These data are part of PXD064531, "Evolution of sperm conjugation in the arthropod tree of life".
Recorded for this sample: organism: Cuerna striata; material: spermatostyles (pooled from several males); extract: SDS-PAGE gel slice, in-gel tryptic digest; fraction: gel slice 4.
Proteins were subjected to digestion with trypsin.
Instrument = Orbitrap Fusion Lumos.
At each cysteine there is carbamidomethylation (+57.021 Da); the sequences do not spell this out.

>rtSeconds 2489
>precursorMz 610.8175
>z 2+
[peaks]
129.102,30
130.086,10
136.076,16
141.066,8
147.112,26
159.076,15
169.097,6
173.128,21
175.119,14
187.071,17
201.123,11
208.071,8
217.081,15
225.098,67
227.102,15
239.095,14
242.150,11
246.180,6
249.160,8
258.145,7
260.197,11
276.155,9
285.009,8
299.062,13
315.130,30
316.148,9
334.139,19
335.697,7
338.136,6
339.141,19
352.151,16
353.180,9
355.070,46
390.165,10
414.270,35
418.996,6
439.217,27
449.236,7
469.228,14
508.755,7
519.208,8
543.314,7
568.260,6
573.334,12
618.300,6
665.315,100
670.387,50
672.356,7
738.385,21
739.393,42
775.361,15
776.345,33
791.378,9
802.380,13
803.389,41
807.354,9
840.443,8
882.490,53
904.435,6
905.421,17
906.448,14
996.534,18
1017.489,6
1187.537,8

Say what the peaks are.
129.102 y1-H2O+
130.086 y1-NH3+
147.112 y1+
225.098 b2+
246.180 y2+
339.141 b3+
414.270 y4+
469.228 internal PLEE
543.314 y5+
672.356 y6+
807.354 b7+
882.490 y8+
996.534 y9+

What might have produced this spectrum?
SHNPLEEPAVK
Confidence in the match: secure, 99%
Probably mixed in: GEQLQPEYEK/2 at m/z 610.79, with b2+ 187.071, y2+ 276.155, b3+ 315.130, y3+ 439.217, y4+ 568.260, y5+ 665.315